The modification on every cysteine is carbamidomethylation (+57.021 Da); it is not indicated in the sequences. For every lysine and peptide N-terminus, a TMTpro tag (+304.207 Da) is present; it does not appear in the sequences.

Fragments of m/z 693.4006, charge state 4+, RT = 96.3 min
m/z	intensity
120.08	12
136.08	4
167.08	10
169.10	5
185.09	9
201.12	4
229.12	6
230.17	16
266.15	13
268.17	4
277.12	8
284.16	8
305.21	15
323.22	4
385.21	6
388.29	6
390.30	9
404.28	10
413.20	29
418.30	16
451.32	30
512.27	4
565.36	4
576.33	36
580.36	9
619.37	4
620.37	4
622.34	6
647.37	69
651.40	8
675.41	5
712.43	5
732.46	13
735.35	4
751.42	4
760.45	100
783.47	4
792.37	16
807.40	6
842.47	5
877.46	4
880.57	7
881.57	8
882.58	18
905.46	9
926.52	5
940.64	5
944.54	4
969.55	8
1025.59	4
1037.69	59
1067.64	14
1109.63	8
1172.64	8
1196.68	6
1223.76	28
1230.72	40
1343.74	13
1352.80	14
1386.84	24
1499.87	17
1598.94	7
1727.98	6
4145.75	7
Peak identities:
y1: 451.32
y3: 940.64
y4: 1037.69
y6: 1223.76
y7: 1352.80
y8: 1499.87
y9: 1598.94
y10: 1727.98
b1: 404.28
b3: 576.33
b4: 647.37
b5: 760.45
b7: 944.54
b9: 1172.64
b7-H2O: 926.52
b8-H2O: 1025.59
a4: 619.37
a5: 732.46
int. PS-H2O: 167.08
int. PS: 185.09
int. VE-CO: 201.12
int. VE: 229.12
int. PSV-H2O: 266.15
int. FE: 277.12
int. PSV: 284.16
int. PSVE: 413.20
int. PSVEV: 512.27
Imm-F: 120.08
whole tag: 305.21
Suggested sequence: VGDAIPSVEVFEGEPGKK
Estimated confidence: 99%
Other contenders: none close
Mods: only the fixed ones | Matched intensity: 63% | Cleavages seen: 13 of 17 | Protein's organism: Mus musculus

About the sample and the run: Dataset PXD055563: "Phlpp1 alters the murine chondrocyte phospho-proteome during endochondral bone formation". organism=Mus musculus. Recorded for this sample: material: chondrocytes; extract: total protein (unenriched); fraction: 03. Protease used: trypsin. Tandem mass spectra were obtained on Orbitrap Fusion Lumos.